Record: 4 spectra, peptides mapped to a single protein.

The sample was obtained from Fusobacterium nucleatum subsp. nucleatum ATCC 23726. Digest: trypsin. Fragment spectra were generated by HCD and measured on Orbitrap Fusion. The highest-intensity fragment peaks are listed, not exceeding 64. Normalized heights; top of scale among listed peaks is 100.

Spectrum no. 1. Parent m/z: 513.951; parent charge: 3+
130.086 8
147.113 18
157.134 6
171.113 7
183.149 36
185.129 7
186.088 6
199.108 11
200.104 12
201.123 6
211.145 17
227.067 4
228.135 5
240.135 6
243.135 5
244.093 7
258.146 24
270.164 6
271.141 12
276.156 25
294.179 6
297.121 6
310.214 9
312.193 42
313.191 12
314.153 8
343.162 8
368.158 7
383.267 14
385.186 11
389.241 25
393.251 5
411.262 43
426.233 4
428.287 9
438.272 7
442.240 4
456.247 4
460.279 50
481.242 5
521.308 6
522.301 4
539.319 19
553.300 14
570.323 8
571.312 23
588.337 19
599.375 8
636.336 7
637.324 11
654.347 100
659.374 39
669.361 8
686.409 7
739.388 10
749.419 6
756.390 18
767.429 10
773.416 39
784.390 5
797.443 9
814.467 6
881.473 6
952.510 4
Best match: TPLVQDLNAQALEK
Assignment confidence: confident, 98%
Marked peaks:
147.113: y1
276.156: y2
389.241: y3
460.279: y4
588.337: y5
659.374: y6
773.416: y7
199.108: b2
312.193: b3
411.262: b4
539.319: b5
654.347: b6
767.429: b7
881.473: b8
952.510: b9
130.086: y1-NH3
258.146: y2-H2O
570.323: y5-H2O
571.312: y5-NH3
756.390: y7-NH3
294.179: b3-H2O
393.251: b4-H2O
521.308: b5-H2O
636.336: b6-H2O
637.324: b6-NH3
749.419: b7-H2O
171.113: a2
383.267: a4
157.134: int AL-CO
183.149: int PL-CO
185.129: int AL
186.088: int NA
200.104: int AQ
211.145: int PL
228.135: int VQ
243.135: int LE
244.093: int QD
271.141: int AQA
310.214: int PLV
343.162: int VQD
385.186: int NAQA
438.272: int PLVQ
456.247: int LVQD
553.300: int PLVQD

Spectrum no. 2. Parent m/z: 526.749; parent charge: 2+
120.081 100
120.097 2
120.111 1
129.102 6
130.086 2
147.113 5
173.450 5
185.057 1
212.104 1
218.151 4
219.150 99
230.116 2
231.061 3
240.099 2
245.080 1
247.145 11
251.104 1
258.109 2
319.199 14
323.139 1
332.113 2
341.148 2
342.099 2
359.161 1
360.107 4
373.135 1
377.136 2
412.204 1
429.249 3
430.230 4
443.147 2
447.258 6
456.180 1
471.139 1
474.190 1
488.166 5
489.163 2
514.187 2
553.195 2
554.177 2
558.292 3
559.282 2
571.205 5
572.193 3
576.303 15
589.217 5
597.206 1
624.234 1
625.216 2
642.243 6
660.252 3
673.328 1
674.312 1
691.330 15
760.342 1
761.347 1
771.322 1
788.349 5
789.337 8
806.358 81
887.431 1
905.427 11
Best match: FVDDEQTAK
Assignment confidence: confident, 99%
Marked peaks:
147.113: y1
218.151: y2
319.199: y3
447.258: y4
576.303: y5
691.330: y6
806.358: y7
905.427: y8
247.145: b2
129.102: y1-H2O
130.086: y1-NH3
429.249: y4-H2O
430.230: y4-NH3
558.292: y5-H2O
788.349: y7-H2O
789.337: y7-NH3
219.150: a2
212.104: int QT-H2O
230.116: int QT
231.061: int DD
240.099: int EQ-H2O
245.080: int DE
258.109: int EQ
341.148: int EQT-H2O
359.161: int EQT
360.107: int DDE
373.135: int DEQ
488.166: int DDEQ
120.081: immonium F

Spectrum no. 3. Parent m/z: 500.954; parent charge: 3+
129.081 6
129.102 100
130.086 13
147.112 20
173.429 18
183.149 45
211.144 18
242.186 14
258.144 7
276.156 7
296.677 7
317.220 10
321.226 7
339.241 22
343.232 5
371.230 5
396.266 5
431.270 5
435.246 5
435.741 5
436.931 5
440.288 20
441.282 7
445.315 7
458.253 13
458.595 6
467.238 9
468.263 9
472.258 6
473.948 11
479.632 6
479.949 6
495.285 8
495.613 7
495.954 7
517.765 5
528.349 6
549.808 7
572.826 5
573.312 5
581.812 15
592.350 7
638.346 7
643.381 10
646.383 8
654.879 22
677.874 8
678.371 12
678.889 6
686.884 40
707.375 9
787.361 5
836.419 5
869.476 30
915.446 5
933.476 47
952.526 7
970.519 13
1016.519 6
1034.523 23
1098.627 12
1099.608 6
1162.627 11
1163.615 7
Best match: KPIKTPEDM[Oxidation]KGLK
Assignment confidence: confident, 99%
Marked peaks:
147.112: y1
317.220: y3
445.315: y4
592.350: y5
296.677: y5++
707.375: y6
836.419: y7
933.476: y8
467.238: y8++
1034.523: y9
517.765: y9++
1162.627: y10
581.812: y10++
638.346: y11++
686.884: y12++
458.253: y12+++
339.241: b3
677.874: b12++
129.102: y1-H2O
130.086: y1-NH3
242.186: y2-H2O
528.349: y5-CH4SO
643.381: y6-CH4SO
869.476: y8-CH4SO
915.446: y8-H2O
970.519: y9-CH4SO
1016.519: y9-H2O
654.879: y12-CH4SO++
678.371: y12-NH3++
321.226: b3-H2O
495.285: precursor-NH3+++
440.288: int PIKT

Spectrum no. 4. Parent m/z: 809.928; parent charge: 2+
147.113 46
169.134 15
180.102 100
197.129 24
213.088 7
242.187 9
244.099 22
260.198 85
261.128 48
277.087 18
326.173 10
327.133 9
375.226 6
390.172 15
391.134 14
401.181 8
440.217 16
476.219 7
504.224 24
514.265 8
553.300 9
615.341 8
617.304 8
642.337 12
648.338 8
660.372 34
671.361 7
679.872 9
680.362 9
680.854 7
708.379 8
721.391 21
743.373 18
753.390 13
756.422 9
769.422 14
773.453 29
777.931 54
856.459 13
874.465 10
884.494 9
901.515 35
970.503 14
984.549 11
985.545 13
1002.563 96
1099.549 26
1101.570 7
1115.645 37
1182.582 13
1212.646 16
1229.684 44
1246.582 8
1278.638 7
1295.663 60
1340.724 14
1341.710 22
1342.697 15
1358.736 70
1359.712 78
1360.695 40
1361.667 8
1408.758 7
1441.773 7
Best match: IM[Oxidation]ENLTQIREDIK
Assignment confidence: confident, 99%
Marked peaks:
147.113: y1
260.198: y2
375.226: y3
660.372: y5
773.453: y6
901.515: y7
1002.563: y8
1115.645: y9
1229.684: y10
615.341: y10++
1358.736: y11
679.872: y11++
753.390: y12++
261.128: b2
390.172: b3
617.304: b5
242.187: y2-H2O
756.422: y6-NH3
884.494: y7-NH3
984.549: y8-H2O
985.545: y8-NH3
1340.724: y11-H2O
1341.710: y11-NH3
671.361: y11-NH3++
1441.773: y12-CH4SO
721.391: y12-CH4SO++
197.129: b2-CH4SO
326.173: b3-CH4SO
440.217: b4-CH4SO
553.300: b5-CH4SO
1295.663: b11-CH4SO
1408.758: b12-CH4SO
777.931: precursor-CH4SO++
277.087: int M[Oxidation]E
401.181: int RED
514.265: int IRED

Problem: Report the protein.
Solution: Bacterial extracellular solute-binding protein, family 7 (HMPREF0397_0438, D5RB53).

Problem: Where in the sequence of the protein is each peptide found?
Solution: FVDDEQTAK (47-55), TPLVQDLNAQALEK (135-148), KPIKTPEDMKGLK (168-180), IMENLTQIREDIK (332-344).

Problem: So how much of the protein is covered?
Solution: The peptides cover 49 of the 347 residues, i.e. 14%.